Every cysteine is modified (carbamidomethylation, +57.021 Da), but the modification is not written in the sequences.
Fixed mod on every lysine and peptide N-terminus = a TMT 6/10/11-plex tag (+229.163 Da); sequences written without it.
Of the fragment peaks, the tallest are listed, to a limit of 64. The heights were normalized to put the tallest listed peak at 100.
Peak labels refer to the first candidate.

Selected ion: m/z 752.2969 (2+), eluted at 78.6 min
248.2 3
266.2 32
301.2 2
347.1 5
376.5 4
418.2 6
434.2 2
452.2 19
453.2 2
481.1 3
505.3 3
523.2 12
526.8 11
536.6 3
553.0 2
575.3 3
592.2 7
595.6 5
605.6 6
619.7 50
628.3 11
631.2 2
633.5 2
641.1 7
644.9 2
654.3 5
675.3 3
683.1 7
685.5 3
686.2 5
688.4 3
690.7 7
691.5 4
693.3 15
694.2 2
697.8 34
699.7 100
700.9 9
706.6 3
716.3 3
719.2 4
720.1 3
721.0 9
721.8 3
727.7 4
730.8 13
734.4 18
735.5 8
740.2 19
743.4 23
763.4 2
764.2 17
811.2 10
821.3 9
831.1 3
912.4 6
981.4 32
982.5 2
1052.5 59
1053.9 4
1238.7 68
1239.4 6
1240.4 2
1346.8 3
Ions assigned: y2+ 266.2; y3-H2O+ 434.2; y3+ 452.2; y3+ iso1 453.2; y4+ 523.2; b3+ 592.2; b4-H2O+ 675.3; y5+ 683.1; b4+ 693.3; b4+ iso1 694.2; y6+ 740.2; precursor-H2O++ 743.4; b5+ 764.2; y7+ 811.2; b6+ 821.3; y8+ 912.4; b7+ 981.4; b7+ iso1 982.5; b8+ 1052.5; b9+ 1238.7
Proposed sequence: DCSTAGCAWCS
Certainty: almost certain
PTMs: only the fixed ones; Monoisotopic mass: 1502.5791 Da; Mass error: +0.1 ppm; Backbone bonds with an ion: 7 of 10; Peptide ends: one end was not made by the enzyme; Stretches of unproven order: D1-S3, C10-S11

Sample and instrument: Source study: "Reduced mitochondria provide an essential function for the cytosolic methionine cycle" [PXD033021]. Sampled organism(s): Paratrimastix pyriformis. Experimental condition: material: cells; tmt channels: differential centrifugation subcellular fractions (LOPIT). The protease here was trypsin. Run on Orbitrap Fusion, fragmented with CID. Expect fragment mass errors of up to 0.5 m/z.